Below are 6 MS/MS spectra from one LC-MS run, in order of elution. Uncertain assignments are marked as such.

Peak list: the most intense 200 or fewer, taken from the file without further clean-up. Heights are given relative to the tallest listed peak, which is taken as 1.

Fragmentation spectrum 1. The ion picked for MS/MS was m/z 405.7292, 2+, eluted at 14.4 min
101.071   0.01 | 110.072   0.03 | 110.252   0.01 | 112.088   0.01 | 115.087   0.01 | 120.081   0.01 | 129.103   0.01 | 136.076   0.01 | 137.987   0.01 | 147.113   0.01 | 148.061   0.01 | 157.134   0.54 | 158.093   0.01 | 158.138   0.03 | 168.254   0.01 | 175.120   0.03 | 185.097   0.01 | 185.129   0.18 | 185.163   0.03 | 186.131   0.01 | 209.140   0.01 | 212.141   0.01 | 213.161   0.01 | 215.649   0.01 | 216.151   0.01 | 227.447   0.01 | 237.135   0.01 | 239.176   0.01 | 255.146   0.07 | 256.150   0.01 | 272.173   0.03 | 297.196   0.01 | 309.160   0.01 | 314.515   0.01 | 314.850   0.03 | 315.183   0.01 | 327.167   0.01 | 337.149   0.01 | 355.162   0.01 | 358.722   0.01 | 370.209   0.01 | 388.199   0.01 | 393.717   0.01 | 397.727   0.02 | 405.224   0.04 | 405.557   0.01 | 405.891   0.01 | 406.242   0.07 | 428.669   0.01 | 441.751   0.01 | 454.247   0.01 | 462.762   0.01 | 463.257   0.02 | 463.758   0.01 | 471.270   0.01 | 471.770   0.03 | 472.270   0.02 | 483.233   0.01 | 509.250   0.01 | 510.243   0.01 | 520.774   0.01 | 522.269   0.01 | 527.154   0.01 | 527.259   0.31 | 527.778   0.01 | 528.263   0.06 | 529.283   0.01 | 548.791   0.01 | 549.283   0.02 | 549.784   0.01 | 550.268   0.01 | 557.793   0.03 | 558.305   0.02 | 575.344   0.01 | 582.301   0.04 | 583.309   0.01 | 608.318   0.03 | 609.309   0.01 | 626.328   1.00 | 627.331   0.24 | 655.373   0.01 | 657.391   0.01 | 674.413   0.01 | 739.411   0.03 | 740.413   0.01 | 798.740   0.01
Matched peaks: -
Interpretation: unassigned

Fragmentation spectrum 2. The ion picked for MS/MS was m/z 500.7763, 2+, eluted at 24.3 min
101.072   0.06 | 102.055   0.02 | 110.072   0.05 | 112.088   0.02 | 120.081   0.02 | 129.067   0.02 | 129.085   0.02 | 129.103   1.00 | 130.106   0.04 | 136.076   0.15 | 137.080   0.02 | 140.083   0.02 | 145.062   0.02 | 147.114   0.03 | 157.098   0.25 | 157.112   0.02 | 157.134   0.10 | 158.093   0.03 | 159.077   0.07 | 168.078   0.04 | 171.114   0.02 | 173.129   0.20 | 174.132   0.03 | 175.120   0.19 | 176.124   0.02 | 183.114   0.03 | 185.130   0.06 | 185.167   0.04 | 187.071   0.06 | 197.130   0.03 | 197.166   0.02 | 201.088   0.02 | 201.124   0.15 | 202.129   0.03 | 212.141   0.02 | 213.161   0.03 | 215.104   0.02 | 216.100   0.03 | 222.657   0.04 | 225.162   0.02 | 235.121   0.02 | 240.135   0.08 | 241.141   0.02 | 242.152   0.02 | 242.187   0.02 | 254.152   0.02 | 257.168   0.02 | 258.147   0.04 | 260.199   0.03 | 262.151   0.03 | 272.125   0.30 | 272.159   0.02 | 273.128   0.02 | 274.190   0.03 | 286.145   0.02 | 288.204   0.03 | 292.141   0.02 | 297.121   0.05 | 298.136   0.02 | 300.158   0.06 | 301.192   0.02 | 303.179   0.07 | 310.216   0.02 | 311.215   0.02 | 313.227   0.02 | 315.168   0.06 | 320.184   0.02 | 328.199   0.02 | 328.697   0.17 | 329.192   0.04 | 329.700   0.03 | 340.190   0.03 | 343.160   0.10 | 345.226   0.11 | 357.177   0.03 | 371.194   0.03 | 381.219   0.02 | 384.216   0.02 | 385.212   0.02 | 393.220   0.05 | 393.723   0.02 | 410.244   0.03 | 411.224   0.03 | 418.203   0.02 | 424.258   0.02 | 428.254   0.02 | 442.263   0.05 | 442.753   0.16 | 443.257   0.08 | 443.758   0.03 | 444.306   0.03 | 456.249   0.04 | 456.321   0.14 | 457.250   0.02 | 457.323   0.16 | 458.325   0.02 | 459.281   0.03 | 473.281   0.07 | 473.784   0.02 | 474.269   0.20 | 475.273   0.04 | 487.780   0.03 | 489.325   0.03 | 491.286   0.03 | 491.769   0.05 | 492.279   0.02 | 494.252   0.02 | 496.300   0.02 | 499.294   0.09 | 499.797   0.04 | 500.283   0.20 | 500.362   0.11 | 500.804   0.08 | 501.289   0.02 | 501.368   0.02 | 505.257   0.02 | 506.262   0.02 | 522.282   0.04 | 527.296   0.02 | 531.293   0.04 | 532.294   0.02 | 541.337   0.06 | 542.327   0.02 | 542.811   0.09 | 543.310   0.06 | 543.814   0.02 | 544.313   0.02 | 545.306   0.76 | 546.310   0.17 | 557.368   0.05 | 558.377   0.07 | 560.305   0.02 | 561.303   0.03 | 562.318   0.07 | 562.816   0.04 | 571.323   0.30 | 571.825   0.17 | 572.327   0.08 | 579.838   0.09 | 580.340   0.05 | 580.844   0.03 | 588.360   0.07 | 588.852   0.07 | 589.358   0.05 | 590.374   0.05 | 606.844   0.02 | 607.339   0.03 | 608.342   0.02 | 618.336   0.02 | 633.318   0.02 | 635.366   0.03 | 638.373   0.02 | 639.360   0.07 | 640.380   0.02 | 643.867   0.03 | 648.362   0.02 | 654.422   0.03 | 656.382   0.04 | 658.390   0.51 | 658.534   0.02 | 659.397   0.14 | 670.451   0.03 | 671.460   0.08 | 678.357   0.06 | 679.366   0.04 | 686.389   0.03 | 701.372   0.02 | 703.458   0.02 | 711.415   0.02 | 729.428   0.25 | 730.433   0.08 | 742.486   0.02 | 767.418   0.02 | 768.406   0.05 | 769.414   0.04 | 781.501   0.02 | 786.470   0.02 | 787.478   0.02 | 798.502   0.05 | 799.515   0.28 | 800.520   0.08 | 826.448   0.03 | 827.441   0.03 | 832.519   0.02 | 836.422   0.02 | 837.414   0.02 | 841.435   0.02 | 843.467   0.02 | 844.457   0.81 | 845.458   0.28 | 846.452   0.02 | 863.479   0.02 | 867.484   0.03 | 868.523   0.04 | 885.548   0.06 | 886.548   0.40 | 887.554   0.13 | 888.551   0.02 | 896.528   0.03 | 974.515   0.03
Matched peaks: -
Interpretation: no peptide assigned
A peptide near this m/z would explain some peaks: ISGALTPVLK (2+, m/z 499.82): y1 147.114, b2 201.124, b3 258.147, y2 260.199, b5 442.263, y4 456.321, b6 543.310, y5 557.368, y6 670.451

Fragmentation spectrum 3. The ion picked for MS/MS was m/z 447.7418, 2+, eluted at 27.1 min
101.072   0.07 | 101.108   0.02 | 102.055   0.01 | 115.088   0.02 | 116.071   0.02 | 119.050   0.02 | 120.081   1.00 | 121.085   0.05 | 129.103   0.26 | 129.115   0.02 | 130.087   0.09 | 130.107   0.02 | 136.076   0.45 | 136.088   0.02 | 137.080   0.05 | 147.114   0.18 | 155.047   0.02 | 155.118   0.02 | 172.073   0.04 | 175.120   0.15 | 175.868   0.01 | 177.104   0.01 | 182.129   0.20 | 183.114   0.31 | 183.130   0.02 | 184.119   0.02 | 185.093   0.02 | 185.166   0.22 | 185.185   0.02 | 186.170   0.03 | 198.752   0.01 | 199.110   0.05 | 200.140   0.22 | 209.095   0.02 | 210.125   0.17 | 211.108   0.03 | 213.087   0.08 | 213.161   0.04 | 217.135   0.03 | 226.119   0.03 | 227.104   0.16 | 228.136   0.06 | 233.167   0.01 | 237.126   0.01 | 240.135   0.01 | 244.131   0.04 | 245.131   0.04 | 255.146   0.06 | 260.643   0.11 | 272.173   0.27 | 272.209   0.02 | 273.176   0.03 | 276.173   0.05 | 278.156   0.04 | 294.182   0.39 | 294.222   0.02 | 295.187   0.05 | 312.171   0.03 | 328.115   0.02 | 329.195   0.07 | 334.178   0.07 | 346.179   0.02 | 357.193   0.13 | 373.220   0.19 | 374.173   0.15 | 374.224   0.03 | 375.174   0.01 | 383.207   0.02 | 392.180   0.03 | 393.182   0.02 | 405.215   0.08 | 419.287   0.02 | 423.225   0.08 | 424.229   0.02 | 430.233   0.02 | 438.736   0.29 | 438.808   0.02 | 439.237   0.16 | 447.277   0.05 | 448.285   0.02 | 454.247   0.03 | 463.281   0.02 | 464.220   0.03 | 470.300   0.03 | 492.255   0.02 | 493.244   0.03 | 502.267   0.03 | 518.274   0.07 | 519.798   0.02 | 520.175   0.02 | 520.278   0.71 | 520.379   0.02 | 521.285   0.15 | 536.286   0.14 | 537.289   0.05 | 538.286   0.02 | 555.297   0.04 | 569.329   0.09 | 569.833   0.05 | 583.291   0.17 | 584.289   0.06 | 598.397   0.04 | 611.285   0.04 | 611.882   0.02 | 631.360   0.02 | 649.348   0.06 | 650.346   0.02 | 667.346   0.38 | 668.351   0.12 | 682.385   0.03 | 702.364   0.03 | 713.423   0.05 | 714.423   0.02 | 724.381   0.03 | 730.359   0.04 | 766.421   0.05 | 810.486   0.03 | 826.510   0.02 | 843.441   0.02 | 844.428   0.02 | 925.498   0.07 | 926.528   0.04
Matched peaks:
* 147.114 = y1 +K
* 294.182 = y2 +F
* 423.225 = y3 +E
* 520.278 = y4 +P
* 260.643 = y4^2+
* 667.346 = y5 +F
* 334.178 = y5^2+
* 766.421 = y6 +V
* 228.136 = b2 +QV
* 129.103 = y1-18
* 130.087 = y1-17
* 276.173 = y2-18
* 405.215 = y3-18
* 502.267 = y4-18
* 210.125 = b2-18
* 211.108 = b2-17
* 357.193 = b3-18
* 454.247 = b4-18
* 583.291 = b5-18
* 730.359 = b6-18
* 101.072 = a1
* 200.140 = a2
* 438.736 = prec-18^2+
* 199.110 = internal-PE-28
* 209.095 = internal-PE-18
* 217.135 = internal-FP-28
* 227.104 = internal-PE
* 245.131 = internal-FP
* 374.173 = internal-FPE
* 101.108 = Imm-K
* 102.055 = Imm-E
* 120.081 = Imm-F
* 121.085 = Imm-F isotope
* 130.107 = y1-18 isotope
* 295.187 = y2 isotope
* 375.174 = internal-FPE isotope
* 424.229 = y3 isotope
* 439.237 = prec-18^2+ isotope
* 521.285 = y4 isotope
* 584.289 = b5-18 isotope
* 668.351 = y5 isotope
Interpretation: QVFPEFK 0.98
Mass error: +4.9 ppm | Bond coverage: 6 of 6 | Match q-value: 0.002

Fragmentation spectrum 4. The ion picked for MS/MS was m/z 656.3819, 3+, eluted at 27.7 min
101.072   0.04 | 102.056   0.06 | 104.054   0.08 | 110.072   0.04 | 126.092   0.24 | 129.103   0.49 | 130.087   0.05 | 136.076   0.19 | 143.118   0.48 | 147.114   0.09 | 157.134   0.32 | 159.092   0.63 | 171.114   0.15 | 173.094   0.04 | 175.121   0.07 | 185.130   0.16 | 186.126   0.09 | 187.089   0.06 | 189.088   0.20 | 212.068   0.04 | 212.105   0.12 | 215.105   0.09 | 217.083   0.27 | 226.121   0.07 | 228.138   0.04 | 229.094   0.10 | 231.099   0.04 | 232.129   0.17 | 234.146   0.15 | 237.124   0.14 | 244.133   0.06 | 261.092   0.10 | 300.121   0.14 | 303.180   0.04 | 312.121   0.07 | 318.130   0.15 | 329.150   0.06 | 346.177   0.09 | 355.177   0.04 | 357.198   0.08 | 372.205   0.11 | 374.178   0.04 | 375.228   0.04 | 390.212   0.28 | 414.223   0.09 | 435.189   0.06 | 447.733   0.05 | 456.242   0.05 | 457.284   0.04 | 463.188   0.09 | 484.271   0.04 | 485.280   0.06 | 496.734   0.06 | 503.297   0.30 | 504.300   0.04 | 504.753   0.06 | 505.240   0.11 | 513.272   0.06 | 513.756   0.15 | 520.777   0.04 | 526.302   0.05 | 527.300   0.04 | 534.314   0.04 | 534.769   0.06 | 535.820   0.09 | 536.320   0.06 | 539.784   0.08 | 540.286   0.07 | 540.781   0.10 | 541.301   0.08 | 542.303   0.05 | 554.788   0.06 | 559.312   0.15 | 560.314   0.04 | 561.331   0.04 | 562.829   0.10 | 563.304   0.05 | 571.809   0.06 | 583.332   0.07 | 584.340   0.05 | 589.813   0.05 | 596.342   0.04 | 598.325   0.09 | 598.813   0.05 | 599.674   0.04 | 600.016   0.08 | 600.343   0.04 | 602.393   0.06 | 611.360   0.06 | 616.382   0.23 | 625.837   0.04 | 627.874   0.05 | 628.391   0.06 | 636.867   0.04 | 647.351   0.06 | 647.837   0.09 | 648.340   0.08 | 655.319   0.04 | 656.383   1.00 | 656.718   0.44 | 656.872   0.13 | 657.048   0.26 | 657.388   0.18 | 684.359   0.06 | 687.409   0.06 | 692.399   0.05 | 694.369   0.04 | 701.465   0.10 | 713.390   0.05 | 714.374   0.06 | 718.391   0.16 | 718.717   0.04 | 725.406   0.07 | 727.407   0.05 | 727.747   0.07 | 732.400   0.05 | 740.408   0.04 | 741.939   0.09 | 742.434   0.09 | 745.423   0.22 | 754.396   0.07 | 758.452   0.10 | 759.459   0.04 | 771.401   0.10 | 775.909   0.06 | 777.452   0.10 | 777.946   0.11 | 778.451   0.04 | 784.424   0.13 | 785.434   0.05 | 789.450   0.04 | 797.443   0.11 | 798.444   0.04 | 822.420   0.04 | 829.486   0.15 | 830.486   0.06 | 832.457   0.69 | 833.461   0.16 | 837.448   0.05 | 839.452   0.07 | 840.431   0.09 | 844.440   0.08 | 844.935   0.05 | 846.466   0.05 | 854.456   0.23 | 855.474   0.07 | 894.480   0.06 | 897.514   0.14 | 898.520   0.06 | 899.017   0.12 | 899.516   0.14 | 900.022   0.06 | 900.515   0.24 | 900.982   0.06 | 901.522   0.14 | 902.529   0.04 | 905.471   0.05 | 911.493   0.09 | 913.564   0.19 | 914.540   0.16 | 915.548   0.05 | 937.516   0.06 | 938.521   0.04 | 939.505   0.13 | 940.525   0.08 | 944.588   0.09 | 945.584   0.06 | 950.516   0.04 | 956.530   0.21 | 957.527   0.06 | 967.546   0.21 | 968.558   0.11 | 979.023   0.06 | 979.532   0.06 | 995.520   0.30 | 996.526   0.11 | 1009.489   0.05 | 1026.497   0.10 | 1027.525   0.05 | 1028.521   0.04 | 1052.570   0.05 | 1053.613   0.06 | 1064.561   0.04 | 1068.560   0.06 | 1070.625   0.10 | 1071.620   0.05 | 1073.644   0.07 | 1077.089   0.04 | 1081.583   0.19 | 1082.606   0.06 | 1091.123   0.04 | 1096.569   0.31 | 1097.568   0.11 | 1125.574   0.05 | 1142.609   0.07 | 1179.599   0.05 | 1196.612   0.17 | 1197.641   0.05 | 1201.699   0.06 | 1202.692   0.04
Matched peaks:
* 147.114 = y1 +K
* 234.146 = y2 +S
* 559.312 = y5 +PVE
* 687.409 = y6 +K
* 758.452 = y7 +A
* 829.486 = y8 +A
* 900.515 = y9 +A
* 1070.625 = y10 +K[+42.0106]
* 535.820 = y10^2+
* 627.874 = y12^2+ +AI
* 692.399 = y13^2+ +E
* 741.939 = y14^2+ +V
* 777.452 = y15^2+ +A
* 899.017 = y17^2+ +DK
* 171.114 = b2 +AV
* 485.280 = b5 +DKA
* 713.390 = b7 +VE
* 357.198 = b7^2+
* 784.424 = b8 +A
* 897.514 = b9 +I
* 534.314 = b10^2+ +K[+42.0106]
* 129.103 = y1-18
* 130.087 = y1-17
* 173.094 = y3-18^2+
* 541.301 = y5-18
* 1053.613 = y10-17
* 596.342 = b12-18^2+
* 143.118 = a2
* 457.284 = a5
* 656.383 = prec^3+
* 102.056 = Imm-E
* 126.092 = Imm-K(ac)-17
* 536.320 = y10^2+ isotope
* 542.303 = y5-18 isotope
* 560.314 = y5 isotope
* 656.718 = prec^3+ isotope
* 657.048 = prec^3+ 2nd isotope
* 657.388 = prec^3+ 3rd isotope
* 742.434 = y14^2+ isotope
* 759.459 = y7 isotope
* 830.486 = y8 isotope
* 898.520 = b9 isotope
* 899.516 = y17^2+ isotope
* 900.022 = y17^2+ 2nd isotope
* 901.522 = y9 isotope
* 902.529 = y9 2nd isotope
* 1071.620 = y10 isotope
Interpretation: AVDKAVEAIK[+42.0106]AAAKPVESK 0.99
Mass error: +7.1 ppm | Bond coverage: 14 of 18 | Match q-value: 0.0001
Likely co-fragmented peptide: SETYSELLSAGR (2+, m/z 656.83): y1 175.121, b2 217.083, y3 303.180, b3 318.130, y4 390.212, y5 503.297, y6 616.382, y7 745.423, y8 832.457, y9 995.520, y10 1096.569

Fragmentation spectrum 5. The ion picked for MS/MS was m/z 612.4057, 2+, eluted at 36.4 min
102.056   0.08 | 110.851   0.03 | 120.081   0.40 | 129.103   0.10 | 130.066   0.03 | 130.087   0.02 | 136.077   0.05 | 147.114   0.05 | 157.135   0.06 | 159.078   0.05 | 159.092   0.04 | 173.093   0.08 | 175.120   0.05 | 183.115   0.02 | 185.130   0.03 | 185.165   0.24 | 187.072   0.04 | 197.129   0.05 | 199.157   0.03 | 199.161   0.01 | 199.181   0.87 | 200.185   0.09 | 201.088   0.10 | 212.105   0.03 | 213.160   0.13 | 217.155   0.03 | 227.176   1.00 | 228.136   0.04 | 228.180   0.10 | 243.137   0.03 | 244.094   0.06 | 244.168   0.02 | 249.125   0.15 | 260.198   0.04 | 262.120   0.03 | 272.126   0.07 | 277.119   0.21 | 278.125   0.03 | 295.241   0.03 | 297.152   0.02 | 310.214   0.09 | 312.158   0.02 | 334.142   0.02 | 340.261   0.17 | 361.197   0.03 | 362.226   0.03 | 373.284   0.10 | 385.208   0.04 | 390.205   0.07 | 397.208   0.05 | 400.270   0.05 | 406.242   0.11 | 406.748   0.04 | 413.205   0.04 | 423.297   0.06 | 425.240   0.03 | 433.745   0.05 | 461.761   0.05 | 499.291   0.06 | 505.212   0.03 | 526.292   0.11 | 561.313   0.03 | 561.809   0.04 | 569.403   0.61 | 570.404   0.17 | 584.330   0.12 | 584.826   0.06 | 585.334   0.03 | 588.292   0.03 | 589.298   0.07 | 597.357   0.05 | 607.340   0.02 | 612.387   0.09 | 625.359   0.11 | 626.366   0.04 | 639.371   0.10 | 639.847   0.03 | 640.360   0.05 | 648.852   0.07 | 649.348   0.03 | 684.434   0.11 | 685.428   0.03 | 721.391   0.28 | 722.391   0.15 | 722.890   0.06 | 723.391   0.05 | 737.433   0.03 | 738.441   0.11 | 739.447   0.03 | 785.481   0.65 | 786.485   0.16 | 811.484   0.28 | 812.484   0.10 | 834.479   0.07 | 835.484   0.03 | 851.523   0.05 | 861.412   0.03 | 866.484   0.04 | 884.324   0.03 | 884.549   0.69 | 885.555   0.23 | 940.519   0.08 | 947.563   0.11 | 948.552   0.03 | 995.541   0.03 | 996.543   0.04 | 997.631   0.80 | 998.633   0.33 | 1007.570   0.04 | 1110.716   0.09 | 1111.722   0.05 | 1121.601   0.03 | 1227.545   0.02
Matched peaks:
* 147.114 = y1 +K
* 260.198 = y2 +L
* 373.284 = y3 +L
* 569.403 = y5 +PV
* 684.434 = y6 +D
* 785.481 = y7 +T
* 884.549 = y8 +V
* 997.631 = y9 +L
* 1110.716 = y10 +L
* 227.176 = b2 +IL
* 340.261 = b3 +L
* 851.523 = b8
* 129.103 = y1-18
* 130.087 = y1-17
* 199.181 = a2
* 185.165 = internal-LV-28
* 197.129 = internal-PV
* 213.160 = internal-LV
* 310.214 = internal-PVL
* 312.158 = internal-DPV
* 413.205 = internal-VTDP
* 423.297 = internal-PVLL
* 425.240 = internal-DPVL
* 200.185 = a2 isotope
* 228.180 = b2 isotope
* 570.404 = y5 isotope
* 786.485 = y7 isotope
* 885.555 = y8 isotope
* 998.633 = y9 isotope
* 1111.722 = y10 isotope
Interpretation: ILLVTDPVLLK 0.99
Mass error: +5.5 ppm | Bond coverage: 9 of 10 | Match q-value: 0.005
Likely co-fragmented peptide: AEAINFDQIFEGAVEPGKEPKR (4+, m/z 612.07): y1 175.120, b2 201.088, b3 272.126, b4 385.208, y3 400.270, y7 811.484, y8 940.519

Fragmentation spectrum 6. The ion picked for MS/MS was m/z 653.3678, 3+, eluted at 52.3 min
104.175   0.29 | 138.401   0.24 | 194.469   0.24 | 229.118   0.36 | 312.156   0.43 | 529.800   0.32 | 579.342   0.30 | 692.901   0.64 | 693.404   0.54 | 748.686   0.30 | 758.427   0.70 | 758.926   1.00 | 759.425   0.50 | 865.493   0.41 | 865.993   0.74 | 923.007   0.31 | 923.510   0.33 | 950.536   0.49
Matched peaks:
* 529.800 = y9^2+
* 579.342 = y10^2+ +V
* 692.901 = y12^2+ +NL
* 758.427 = y13^2+ +M
* 865.493 = y15^2+ +TL
* 923.007 = y16^2+ +D
* 229.118 = b2 +LD
* 312.156 = b3-18
* 693.404 = y12^2+ isotope
* 758.926 = y13^2+ isotope
* 759.425 = y13^2+ 2nd isotope
* 865.993 = y15^2+ isotope
* 923.510 = y16^2+ isotope
Interpretation: LDTLMNLVGELVIDRTR 0.90
Mass error: +7.6 ppm | Bond coverage: 6 of 16 | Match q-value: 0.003

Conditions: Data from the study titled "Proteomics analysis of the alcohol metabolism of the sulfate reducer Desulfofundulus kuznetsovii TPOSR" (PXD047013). The biological material was derived from Desulfofundulus sp. TPOSR. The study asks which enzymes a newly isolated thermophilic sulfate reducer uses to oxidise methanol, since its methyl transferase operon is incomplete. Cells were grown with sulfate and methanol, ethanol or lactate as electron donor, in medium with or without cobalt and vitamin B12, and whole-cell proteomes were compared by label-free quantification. Experimental condition: strain: TPOSR (DSM 110707); genome: GCF_011393055.1; material: cells; treatment: lactate (20 mM) as electron donor; time: mid-exponential phase. Enzymatic digestion was performed using trypsin. The instrument was Orbitrap Exploris 480, and the fragmentation method was HCD.